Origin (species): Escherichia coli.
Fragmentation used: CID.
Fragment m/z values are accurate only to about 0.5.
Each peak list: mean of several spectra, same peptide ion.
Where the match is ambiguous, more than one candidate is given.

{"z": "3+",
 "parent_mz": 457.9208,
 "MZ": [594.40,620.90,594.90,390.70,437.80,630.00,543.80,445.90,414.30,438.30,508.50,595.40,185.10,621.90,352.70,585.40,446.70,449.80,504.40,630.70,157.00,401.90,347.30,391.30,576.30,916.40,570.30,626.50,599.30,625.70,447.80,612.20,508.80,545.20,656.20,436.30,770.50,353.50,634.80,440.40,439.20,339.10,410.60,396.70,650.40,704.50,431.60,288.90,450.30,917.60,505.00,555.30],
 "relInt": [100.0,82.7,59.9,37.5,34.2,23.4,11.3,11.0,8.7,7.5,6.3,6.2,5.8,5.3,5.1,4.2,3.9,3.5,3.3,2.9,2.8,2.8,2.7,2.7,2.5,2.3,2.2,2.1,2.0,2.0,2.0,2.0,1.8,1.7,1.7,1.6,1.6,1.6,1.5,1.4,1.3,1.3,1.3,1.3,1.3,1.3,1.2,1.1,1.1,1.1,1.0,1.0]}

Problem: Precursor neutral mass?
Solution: 1370.741 Da, i.e. (m/z − 1.00728) × 3.

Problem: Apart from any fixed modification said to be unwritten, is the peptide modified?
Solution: The answer is no.

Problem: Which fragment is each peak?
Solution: a_2 157.00; b_2 185.10; y_3 347.30; y_6²⁺ 352.70; y_11-H2O³⁺ or b_8-NH3²⁺ 390.70; y_12-H2O³⁺ 414.30; b_5-H2O 438.30; b_5-H2O+i 439.20; y_8-H2O²⁺ 449.80; b_10-H2O²⁺ 504.40; y_9²⁺ 508.50; y_10²⁺ 543.80; y_5 576.30; y_11-H2O²⁺ 585.40; y_11²⁺ 594.40; y_12-H2O²⁺ 620.90; y_12²⁺ 630.00; y_8 916.40; y_8+i 917.60

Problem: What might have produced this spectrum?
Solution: IATAVPDKNDTVK (0.99)

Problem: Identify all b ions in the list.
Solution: b2.